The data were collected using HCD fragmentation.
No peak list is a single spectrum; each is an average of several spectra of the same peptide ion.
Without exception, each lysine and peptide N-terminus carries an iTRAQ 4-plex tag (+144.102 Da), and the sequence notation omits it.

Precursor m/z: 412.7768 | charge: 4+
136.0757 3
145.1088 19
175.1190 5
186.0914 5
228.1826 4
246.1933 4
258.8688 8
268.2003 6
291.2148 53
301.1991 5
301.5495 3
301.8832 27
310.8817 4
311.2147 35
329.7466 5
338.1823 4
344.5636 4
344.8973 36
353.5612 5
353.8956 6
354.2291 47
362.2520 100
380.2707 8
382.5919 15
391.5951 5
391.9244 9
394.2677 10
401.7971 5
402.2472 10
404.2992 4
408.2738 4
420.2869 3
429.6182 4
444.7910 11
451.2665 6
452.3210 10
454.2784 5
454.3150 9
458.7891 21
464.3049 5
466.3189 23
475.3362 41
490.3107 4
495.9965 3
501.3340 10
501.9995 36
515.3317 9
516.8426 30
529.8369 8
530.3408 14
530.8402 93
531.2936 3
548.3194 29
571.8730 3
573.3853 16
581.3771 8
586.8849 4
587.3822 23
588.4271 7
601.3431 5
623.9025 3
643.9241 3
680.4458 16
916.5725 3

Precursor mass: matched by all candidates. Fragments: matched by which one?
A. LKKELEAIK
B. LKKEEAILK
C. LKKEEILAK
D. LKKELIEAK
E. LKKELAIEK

Pick C, LKKEEILAK.

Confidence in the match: 99%
Annotation: 145.1088 -> tag ion; 268.2003 -> b3(3+); 291.2148 -> y1; 311.2147 -> b4(3+); 354.2291 -> b5(3+); 362.2520 -> y2; 391.9244 -> b6(3+); 401.7971 -> b3(2+); 402.2472 -> int. KE; 408.2738 -> precursor-H2O(4+); 429.6182 -> b7(3+); 464.3049 -> y8(3+); 466.3189 -> b4(2+); 475.3362 -> y3; 530.8402 -> b5(2+); 531.2936 -> int. KEE; 587.3822 -> b6(2+); 643.9241 -> b7(2+)